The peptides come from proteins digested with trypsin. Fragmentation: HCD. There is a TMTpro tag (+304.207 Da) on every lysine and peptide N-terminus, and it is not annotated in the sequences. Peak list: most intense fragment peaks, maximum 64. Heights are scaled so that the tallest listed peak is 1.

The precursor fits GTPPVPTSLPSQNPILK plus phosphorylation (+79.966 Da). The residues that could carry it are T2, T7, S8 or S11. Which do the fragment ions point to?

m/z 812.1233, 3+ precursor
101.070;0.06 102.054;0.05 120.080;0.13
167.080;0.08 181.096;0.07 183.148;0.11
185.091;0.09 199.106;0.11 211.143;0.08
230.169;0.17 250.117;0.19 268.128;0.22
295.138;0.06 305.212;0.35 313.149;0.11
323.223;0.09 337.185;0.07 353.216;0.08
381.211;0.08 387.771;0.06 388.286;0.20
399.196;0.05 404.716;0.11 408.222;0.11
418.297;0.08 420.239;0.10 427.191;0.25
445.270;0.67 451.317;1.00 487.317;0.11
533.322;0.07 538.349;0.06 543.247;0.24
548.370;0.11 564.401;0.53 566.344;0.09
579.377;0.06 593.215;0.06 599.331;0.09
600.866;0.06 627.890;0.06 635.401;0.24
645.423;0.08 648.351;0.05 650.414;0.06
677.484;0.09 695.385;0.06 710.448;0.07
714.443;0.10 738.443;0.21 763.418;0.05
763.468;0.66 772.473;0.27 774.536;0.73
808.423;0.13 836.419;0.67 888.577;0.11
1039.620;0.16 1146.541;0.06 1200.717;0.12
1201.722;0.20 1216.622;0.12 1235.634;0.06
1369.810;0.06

The modification lies on T2, hence GT[Phospho]PPVPTSLPSQNPILK. Checked against b(2) at 543.247 and b(5) at 836.419: T2 fits, no fit for T7. A modification at T2 accounts for b(2) at 543.247 and b(5) at 836.419, whereas one at S8 does not. Supporting ion data: b(2) at 543.247, b(5) at 836.419 and y(8) at 1200.717. Fit: T2, not S11.

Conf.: firm, 99%
Explained peaks:
101.070,immonium Q
167.080,internal PS-H2O
181.096,internal PT-H2O
183.148,internal LP-CO
185.091,internal PS
199.106,internal PT
211.143,internal LP
295.138,internal PSQ-H2O
305.212,cleaved tag
313.149,internal PSQ
387.771,y(4) 2+
427.191,internal PSQN
445.270,b(2)-H3PO4
451.317,y(1)
543.247,b(2)
564.401,y(2)
600.866,y(8) 2+
677.484,y(3)
738.443,b(5)-H3PO4
774.536,y(4)
808.423,a(5)
836.419,b(5)
888.577,y(5)
1200.717,y(8)
1216.622,b(9)-H2O